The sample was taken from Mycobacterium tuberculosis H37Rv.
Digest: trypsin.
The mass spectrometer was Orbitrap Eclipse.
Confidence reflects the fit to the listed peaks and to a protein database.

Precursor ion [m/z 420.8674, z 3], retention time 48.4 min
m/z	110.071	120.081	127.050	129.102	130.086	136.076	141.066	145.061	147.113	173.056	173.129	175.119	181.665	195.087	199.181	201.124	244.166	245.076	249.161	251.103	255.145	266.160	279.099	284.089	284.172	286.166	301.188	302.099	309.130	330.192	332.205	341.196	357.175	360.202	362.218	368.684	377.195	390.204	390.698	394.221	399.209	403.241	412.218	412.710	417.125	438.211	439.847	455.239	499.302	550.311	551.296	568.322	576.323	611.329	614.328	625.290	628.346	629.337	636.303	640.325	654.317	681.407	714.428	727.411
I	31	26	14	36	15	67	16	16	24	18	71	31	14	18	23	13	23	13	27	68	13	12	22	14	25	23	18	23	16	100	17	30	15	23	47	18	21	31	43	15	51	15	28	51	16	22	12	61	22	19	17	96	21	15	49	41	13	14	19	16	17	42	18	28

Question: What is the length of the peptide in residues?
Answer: 11 amino acid residues.

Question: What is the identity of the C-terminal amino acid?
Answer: Lysine, K.

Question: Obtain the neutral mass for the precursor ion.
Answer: The neutral mass is 1259.580 Da, from (m/z − 1.00728) × 3.

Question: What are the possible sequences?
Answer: DGEDYILNGHK
Estimated probability: 0.99

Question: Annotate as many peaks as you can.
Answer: 568.322: y5 | 136.076: immonium Y | 455.239: y4 | 681.407: y6 | 129.102: y1-H2O | 110.071: immonium H | 341.196: y3 | 284.172: y2 | 147.113: y1 | 302.099: b3 | 438.211: y4-NH3 | 173.056: b2 | 551.296: y5-NH3 | 417.125: b4 | 309.130: internal NGH | 145.061: a2 | 130.086: y1-NH3 | 284.089: b3-H2O | 266.160: y2-H2O

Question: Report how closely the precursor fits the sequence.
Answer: Since the calculated m/z is 420.8667, the error works out to +1.7 ppm.

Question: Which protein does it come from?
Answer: Probable acyl-CoA dehydrogenase FadE21 (fadE21, I6XFA9), residues 163 to 173.

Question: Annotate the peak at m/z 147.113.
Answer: What appears at m/z 147.113 is y1, namely the last residue (K), charge 1+.